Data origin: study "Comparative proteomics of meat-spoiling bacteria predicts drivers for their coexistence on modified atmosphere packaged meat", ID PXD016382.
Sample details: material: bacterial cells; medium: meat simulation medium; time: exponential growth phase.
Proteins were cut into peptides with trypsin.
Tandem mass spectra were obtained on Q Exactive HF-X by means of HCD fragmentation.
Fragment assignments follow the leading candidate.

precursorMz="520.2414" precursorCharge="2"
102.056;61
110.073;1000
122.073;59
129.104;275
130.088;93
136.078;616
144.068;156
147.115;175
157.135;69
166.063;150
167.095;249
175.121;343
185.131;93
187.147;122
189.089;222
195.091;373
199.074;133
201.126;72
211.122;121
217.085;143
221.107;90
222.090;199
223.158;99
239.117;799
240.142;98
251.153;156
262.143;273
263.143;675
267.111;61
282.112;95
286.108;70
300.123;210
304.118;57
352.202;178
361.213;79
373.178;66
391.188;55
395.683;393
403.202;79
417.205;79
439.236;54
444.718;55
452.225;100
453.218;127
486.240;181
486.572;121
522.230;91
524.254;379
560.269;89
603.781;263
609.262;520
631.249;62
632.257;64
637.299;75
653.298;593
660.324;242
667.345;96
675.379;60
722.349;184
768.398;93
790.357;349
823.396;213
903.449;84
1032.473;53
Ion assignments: 147.115: y(1) +K, 262.143: y(2) +D, 391.188: y(3) +E, 522.230: y(4) +M, 609.262: y(5) +S, 722.349: y(6) +I, 823.396: y(7) +T, 217.085: b(2) +DT, 129.104: y(1)-H2O, 130.088: y(1)-NH3, 373.178: y(3)-H2O, 199.074: b(2)-H2O, 300.123: b(3)-H2O, 189.089: a(2), 102.056: imm E
Suggested sequence: DTTISMEDK (prob. 0.99)
Modifications: none
Elemental formula: C41H70N10O19S
Precursor mass error: +13.7 ppm
Matched intensity: 22%
Cleavages seen: 7 of 8
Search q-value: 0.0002
Protein's organism: Carnobacterium maltaromaticum
Measured neutral mass: 1038.468 Da
Order not fixed by the main ion series: D1-T2
Likely also present: THLSSELHEAYDR (3+), giving 175.121: y(1), 239.117: b(2), 352.202: b(3), 439.236: b(4), 453.218: y(3), 524.254: y(4), 653.298: y(5), 768.398: b(7), 790.357: y(6), 903.449: y(7)